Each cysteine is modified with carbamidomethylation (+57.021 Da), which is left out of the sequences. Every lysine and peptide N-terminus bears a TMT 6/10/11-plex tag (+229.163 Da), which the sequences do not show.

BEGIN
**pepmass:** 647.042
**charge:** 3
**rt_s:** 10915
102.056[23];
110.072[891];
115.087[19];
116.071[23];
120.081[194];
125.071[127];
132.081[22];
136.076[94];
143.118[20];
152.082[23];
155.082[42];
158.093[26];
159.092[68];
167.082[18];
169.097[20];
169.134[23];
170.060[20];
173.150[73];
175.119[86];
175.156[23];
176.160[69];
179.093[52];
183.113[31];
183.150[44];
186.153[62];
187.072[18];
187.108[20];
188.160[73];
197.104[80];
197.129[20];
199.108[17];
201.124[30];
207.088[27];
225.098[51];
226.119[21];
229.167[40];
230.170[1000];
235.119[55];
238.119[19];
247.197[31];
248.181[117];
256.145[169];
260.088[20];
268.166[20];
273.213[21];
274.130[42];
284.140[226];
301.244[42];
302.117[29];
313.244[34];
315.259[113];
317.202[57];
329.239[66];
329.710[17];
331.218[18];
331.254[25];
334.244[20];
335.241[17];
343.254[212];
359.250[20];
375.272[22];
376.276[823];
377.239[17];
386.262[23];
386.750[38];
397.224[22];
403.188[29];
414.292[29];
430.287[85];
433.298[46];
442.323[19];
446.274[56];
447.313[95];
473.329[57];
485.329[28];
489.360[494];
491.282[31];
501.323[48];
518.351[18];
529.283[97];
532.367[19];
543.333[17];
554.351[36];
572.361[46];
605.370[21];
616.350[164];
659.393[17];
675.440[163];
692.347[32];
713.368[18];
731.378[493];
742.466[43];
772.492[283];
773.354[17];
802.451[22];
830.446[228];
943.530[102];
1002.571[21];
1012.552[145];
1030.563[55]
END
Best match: ISADDVLSHPWIK (99%)
Elemental formula: C84[13C]8H145N19[15N]2O24 | Theoretical neutral mass: 1938.0980 Da | Explained intensity: 70% | Bond coverage: 12 of 12 | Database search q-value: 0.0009 | Neutral mass: 1938.104 Da
Peaks accounted for: 110.07: imm. H, 159.09: imm. W, 183.11: internal LS-H2O, 187.07: internal AD, 197.10: internal SH-CO, 201.12: internal LS, 207.09: internal SH-H2O, 225.10: internal SH, 230.17: whole tag, 235.12: internal HP, 256.15: internal PW-CO, 284.14: internal PW, 315.26: a1, 329.71: y3-NH3++, 343.25: b1, 359.25: y1-NH3, 376.28: y1, 386.75: y4++, 397.22: internal PWI, 430.29: b2, 473.33: a3, 489.36: y2, 501.32: b3, 616.35: b4, 675.44: y3, 713.37: b5-H2O, 731.38: b5, 772.49: y4, 802.45: a6, 830.45: b6, 943.53: b7, 1002.57: a8, 1012.55: b8-H2O, 1030.56: b8

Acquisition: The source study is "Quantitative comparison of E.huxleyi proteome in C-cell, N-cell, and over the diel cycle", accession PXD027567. Sample source (organism): Emiliania huxleyi. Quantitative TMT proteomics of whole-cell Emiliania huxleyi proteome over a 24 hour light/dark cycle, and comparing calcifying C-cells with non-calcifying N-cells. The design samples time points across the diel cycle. Proteins were cut into peptides with trypsin. The instrument was Q Exactive HF, and the fragmentation method was HCD.